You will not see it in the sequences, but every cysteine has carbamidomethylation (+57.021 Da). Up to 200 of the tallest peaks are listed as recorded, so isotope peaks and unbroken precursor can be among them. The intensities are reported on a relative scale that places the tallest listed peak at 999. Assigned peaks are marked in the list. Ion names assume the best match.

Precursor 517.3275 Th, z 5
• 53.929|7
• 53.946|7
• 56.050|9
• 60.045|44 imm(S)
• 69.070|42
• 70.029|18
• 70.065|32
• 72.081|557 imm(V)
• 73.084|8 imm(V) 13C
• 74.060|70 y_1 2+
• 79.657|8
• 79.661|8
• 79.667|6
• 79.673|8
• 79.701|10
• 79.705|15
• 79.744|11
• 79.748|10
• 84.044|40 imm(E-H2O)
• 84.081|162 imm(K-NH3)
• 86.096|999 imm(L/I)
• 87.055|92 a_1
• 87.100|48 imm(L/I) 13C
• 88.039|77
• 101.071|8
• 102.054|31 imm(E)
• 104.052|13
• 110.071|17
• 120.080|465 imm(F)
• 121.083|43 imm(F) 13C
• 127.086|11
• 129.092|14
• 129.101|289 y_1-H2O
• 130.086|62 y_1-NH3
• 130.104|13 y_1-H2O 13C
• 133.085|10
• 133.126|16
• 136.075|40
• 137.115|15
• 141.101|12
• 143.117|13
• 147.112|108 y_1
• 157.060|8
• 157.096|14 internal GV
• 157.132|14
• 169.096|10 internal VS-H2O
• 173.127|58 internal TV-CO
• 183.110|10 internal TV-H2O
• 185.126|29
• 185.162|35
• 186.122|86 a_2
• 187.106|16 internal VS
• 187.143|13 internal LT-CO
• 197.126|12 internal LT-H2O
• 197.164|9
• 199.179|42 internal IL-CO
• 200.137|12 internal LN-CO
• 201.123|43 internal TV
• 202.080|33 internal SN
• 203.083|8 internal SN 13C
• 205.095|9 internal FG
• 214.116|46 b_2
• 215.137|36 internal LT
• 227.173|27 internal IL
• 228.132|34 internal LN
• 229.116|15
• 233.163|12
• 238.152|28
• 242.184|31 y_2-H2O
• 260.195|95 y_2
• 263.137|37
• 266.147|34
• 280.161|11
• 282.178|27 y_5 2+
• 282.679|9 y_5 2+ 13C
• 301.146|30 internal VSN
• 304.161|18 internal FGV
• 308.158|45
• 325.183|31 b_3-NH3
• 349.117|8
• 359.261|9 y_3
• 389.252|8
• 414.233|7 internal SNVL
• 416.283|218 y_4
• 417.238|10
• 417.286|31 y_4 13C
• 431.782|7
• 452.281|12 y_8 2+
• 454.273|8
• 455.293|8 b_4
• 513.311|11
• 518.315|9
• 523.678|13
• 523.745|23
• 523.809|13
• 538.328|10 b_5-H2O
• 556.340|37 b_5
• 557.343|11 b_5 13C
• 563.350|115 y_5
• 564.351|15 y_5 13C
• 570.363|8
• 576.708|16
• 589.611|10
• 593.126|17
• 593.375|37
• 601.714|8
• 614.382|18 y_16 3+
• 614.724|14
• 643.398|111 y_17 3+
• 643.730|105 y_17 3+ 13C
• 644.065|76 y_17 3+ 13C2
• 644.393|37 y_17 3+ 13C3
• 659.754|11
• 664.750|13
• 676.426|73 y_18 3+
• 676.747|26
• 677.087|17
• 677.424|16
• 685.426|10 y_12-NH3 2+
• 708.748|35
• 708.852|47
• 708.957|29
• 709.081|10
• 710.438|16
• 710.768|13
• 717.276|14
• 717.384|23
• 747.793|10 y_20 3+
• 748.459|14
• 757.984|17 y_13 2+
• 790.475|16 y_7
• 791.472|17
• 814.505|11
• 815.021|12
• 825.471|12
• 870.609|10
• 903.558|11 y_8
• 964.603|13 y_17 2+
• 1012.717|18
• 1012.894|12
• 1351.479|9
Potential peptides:
1. NVKLTVSNVLKEIKILNIFGVIK (almost certain, 99%)
Modified residues: none
Elemental formula: C121H212N30O31
Monoisotopic mass: 2581.5935 Da
Error: +3.0 ppm
Explained intensity: 78%
Cleavages seen: 14 of 22
Species: Homo sapiens
Neutral mass: 2581.601 Da

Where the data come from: organism=Homo sapiens. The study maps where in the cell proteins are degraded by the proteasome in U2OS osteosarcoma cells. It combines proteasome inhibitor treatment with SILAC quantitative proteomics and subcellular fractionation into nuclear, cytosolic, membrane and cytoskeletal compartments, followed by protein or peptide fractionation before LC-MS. SILAC-labelled U2OS cells treated with proteasome inhibitor or control; subcellular fractionation (cytosol, nucleus, membrane, cytoskeleton, total lysate); protein/peptide fractionation; trypsin digestion; LC-MS/MS on Q Exactive. Cleaved with trypsin. Fragmentation used: HCD.